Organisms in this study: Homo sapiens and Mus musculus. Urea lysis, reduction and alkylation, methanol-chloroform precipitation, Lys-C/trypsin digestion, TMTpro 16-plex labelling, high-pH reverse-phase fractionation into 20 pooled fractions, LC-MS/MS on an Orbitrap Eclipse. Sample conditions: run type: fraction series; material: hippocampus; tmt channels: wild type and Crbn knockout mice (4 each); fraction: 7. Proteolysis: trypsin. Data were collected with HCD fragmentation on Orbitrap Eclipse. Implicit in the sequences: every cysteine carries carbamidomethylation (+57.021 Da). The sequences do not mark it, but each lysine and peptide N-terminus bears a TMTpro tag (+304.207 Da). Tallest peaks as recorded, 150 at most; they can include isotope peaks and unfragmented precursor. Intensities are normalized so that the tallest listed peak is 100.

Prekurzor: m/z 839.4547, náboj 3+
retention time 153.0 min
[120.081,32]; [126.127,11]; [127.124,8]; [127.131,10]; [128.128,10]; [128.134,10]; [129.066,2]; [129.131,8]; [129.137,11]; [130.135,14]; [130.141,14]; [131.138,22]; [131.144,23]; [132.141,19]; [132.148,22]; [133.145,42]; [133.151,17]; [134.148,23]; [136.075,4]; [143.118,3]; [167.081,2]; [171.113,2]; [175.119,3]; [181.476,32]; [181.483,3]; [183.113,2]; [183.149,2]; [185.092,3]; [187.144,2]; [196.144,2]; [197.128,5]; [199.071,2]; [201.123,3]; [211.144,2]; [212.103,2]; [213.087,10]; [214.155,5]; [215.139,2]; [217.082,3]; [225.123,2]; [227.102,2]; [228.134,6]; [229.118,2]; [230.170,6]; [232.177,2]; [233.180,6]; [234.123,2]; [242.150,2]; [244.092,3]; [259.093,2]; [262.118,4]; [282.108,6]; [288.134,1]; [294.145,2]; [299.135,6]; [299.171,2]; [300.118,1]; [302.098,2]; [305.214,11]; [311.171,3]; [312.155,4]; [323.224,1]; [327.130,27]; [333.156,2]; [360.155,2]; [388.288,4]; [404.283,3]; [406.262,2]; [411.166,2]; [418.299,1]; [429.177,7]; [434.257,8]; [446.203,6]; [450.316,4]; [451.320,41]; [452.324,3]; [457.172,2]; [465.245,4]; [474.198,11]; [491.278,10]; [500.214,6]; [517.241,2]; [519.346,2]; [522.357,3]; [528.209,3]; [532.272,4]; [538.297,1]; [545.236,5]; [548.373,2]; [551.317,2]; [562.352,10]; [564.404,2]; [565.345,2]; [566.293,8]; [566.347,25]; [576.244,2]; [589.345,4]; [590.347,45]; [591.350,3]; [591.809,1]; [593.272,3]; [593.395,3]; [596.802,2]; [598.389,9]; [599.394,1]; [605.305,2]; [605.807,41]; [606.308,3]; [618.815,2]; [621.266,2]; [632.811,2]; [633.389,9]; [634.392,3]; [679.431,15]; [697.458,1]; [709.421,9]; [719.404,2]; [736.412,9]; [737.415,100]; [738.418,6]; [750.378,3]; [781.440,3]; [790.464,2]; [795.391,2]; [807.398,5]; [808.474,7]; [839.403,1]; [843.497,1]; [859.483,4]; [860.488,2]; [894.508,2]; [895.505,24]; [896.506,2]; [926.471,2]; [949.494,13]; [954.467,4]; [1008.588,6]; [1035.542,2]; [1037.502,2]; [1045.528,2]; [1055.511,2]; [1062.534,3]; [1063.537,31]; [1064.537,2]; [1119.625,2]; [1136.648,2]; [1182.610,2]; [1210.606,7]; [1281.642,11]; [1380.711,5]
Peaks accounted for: b4 = 737.415, b3 = 590.347, reporter = 133.145, y1 = 451.320, Imm-F = 120.081, b7 = 1063.537, int PDN = 327.130, y2 = 566.347, y5 = 895.505, reporter = 134.148, reporter = 131.144, reporter = 131.138, reporter = 132.148, reporter = 132.141, reporter = 133.151, y3 = 679.431, reporter = 130.141, reporter = 130.135, b6 = 949.494, b9 = 1281.642, reporter = 129.137, reporter = 126.127, whole tag = 305.214, int FPDN = 474.198, reporter = 128.128, reporter = 127.131, a3 = 562.352, b2 = 491.278, reporter = 128.134, int PD = 213.087, a4 = 709.421, reporter = 129.131, b1 = 434.257, reporter = 127.124, y4 = 808.474, b8 = 1210.606, b4 isotope = 738.418, int VQ = 228.134, y6 = 1008.588, int PDNFA = 545.236, int QI-CO = 214.155, b10 = 1380.711, int NF = 262.118, y1 isotope = 452.324, int AV-CO = 143.118, int SE = 217.082, int PD-CO = 185.092, b3 isotope = 591.350, int IS = 201.123, a8 = 1182.610, y7 = 1136.648, int QI = 242.150, b4-H2O = 719.404, int SE-H2O = 199.071, int AVQ = 299.171, int AV = 171.113, a1 = 406.262, int NFA = 333.156, int FPD = 360.155, b7 isotope = 1064.537, int IS-H2O = 183.113, y7-NH3 = 1119.625, int LD = 229.118, y5 isotope = 896.506, b7-H2O = 1045.528, int NF-CO = 234.123, y4-H2O = 790.464, a7 = 1035.542
Ranking:
* EGVFPDNFAVQISELDK: 0.99
Calculated mass: 2515.3456 Da
Explained intensity: 72%
Bond coverage: 15 of 16
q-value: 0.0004
Species: Mus musculus
Precursor neutral mass: 2515.342 Da